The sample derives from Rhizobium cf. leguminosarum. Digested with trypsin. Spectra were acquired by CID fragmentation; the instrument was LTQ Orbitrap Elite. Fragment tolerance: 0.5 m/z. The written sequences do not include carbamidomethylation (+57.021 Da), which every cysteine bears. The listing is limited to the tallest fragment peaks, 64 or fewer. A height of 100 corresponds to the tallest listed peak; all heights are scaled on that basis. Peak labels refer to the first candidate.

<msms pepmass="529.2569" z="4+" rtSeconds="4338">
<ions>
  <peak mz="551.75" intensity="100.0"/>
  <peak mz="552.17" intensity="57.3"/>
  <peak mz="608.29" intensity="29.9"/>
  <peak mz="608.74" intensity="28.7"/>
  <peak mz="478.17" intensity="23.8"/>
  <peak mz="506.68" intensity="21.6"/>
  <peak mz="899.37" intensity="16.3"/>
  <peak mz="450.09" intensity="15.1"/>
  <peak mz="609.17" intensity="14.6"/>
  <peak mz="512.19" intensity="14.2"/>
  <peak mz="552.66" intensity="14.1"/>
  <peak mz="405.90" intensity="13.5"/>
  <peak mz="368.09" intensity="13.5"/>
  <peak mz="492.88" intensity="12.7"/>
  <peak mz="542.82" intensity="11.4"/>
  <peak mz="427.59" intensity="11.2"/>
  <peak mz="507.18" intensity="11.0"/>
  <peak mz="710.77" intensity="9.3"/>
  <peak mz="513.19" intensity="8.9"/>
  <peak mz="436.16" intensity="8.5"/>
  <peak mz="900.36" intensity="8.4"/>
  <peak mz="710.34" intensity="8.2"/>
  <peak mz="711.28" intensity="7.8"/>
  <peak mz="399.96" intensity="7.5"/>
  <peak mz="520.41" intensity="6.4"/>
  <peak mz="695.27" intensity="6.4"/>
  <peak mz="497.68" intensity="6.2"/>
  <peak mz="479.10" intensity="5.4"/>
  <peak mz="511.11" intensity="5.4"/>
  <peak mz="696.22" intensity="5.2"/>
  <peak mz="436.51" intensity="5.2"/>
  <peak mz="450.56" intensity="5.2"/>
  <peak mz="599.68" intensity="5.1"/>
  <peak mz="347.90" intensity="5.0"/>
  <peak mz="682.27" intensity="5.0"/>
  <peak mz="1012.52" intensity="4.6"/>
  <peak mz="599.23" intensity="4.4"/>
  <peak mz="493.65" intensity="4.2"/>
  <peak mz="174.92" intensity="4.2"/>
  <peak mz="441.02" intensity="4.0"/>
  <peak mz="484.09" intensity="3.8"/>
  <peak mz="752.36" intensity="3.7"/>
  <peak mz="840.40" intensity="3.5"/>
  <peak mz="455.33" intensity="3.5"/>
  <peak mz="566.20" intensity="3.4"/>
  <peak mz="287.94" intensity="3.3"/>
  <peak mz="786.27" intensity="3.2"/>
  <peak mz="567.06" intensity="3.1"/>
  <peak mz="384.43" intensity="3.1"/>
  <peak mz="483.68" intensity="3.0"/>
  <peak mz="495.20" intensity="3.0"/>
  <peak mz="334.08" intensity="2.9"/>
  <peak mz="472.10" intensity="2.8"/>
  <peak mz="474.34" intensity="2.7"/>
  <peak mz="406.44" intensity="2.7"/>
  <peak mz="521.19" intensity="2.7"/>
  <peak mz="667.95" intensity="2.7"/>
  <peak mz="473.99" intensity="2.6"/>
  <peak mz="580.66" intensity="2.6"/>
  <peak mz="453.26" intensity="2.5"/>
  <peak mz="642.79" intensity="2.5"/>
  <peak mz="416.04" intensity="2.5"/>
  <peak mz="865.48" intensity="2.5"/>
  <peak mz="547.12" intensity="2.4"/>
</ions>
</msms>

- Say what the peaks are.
  427.59 (y7^2), 478.17 (y8^2 +T), 551.75 (y9^2 +F), 608.29 (y10^2 +L), 405.90 (y10^3), 710.34 (y12^2 +GF), 453.26 (b4), 566.20 (b5 +L), 695.27 (b6 +E), 752.36 (b7 +G), 899.37 (b8 +F), 450.09 (b8^2), 1012.52 (b9 +L), 506.68 (b9^2), 542.82 (y9-18^2), 900.36 (b8 iso1)

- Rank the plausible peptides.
  #1 IDHSLEGFLFTCGPDHIR (prob. 99%)